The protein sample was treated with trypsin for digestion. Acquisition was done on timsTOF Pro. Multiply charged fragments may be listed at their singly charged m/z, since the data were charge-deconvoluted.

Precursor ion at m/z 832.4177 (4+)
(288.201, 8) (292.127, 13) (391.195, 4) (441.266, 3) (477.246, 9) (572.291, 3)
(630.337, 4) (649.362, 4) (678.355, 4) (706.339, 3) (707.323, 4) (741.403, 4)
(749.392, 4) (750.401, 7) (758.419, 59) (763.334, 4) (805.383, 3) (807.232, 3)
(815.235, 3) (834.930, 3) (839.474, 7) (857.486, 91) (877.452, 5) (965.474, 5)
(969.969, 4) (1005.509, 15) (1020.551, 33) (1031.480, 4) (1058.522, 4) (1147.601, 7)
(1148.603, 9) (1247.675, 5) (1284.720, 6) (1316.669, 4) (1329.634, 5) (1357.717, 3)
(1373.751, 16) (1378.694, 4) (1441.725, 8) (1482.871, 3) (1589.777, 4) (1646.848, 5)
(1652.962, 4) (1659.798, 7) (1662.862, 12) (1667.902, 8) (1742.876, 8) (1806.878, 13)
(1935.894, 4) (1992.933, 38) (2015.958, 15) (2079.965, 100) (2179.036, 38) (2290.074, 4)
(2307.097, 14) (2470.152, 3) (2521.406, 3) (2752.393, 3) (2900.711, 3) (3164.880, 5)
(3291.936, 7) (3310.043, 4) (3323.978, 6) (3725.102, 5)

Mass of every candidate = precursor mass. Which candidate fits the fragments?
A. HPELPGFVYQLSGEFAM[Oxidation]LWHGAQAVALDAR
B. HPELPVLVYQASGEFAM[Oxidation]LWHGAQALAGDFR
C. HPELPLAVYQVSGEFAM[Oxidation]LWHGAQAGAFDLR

Candidate C.

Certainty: 99%
Peak assignments:
y2: 288.201
internal YQ: 292.127
internal VYQ: 391.195
b4: 477.246
y6: 678.355
y7: 749.392
b7: 758.419
b8-H2O: 839.474
b8: 857.486
y8: 877.452
y10: 1005.509
b9: 1020.551
y19-H2O++: 1031.480
b10: 1148.603
b11: 1247.675
y13: 1441.725
y15: 1659.798
y16-CH4SO: 1742.876
y16: 1806.878
y17: 1935.894
y18: 1992.933
y19-CH4SO: 2015.958
y19: 2079.965
y20: 2179.036
y21-NH3: 2290.074
y21: 2307.097
y22: 2470.152